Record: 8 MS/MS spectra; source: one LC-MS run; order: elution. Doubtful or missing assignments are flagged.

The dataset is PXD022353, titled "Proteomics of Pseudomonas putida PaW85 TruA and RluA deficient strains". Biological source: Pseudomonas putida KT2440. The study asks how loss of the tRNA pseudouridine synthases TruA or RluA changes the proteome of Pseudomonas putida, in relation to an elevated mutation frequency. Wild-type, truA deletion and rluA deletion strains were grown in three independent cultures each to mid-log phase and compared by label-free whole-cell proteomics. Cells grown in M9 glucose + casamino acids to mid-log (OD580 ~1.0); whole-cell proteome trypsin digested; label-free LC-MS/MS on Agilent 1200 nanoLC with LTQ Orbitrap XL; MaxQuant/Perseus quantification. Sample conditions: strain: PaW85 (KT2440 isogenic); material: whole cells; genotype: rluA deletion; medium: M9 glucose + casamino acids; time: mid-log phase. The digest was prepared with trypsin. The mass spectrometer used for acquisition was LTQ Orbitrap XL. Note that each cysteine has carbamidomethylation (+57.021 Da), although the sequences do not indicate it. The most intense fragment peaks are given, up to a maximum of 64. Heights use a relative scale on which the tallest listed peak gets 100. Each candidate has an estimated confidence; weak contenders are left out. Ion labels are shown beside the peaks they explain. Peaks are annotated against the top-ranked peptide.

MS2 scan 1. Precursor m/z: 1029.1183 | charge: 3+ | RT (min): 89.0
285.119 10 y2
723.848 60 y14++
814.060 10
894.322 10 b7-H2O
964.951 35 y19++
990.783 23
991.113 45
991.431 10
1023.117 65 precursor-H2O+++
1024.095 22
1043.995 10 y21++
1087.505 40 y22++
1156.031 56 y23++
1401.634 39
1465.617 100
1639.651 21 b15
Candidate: DWDDDKHSGTPAAQDERPESPIGGPAAEH (probable, 90%)

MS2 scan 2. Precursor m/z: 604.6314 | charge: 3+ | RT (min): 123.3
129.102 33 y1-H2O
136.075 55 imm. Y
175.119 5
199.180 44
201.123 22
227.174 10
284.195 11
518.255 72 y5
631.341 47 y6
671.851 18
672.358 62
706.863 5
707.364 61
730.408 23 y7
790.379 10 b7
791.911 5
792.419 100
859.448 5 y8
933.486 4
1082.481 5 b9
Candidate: FKEANEAYEVLGDAQK (probable, 90%)

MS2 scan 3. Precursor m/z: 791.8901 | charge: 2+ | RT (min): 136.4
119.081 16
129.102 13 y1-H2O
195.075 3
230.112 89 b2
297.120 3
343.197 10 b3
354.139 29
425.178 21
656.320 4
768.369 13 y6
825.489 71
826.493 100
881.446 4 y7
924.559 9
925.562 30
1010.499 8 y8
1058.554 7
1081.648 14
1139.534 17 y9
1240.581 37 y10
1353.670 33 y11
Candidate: TQLTEEIFDCAKK (confident, 99%)

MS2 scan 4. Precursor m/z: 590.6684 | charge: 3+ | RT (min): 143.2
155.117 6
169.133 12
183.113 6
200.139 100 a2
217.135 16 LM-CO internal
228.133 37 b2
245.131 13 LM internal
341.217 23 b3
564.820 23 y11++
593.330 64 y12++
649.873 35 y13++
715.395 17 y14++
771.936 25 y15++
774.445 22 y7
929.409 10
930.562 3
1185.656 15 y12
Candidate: NILMIGPTGVGKTEIAR (probable, 90%)

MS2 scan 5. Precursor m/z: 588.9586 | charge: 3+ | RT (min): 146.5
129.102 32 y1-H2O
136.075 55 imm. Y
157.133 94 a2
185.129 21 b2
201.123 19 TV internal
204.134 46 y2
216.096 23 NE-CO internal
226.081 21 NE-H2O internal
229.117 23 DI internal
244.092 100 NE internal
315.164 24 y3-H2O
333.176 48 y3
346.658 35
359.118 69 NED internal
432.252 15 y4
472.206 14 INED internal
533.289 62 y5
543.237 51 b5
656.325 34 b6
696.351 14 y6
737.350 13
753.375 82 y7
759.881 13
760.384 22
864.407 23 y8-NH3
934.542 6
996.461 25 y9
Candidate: AINEDILDQGYTVEGK (confident, 99%)

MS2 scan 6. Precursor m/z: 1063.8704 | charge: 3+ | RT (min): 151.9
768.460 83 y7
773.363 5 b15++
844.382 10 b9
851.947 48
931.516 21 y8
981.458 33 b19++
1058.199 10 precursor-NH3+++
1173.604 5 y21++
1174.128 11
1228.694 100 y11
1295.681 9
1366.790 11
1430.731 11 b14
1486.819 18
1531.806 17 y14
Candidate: FPNGNAAATPFVDKDITSDPSIYPPAEVKK (possible, 60%)

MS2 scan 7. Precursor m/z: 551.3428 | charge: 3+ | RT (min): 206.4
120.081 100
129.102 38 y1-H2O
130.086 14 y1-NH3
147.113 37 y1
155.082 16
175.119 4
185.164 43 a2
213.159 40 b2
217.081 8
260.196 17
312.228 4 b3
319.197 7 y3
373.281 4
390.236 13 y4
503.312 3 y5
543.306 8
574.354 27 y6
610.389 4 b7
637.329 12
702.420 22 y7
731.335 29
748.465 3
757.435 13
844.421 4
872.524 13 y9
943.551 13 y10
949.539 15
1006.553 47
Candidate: VLVLGAGVAGLQAIATAK (confident, 99%)

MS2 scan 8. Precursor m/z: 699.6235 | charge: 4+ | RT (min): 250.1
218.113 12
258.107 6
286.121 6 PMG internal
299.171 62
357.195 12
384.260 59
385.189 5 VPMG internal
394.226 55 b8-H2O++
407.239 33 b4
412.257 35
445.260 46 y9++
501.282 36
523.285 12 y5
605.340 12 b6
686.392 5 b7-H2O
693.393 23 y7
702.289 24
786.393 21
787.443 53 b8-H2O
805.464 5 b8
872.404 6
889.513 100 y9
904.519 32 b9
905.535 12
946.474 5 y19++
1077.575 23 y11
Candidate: HLGVPTVTVPMGVMADIGMPVGLTFAGK (probable, 90%)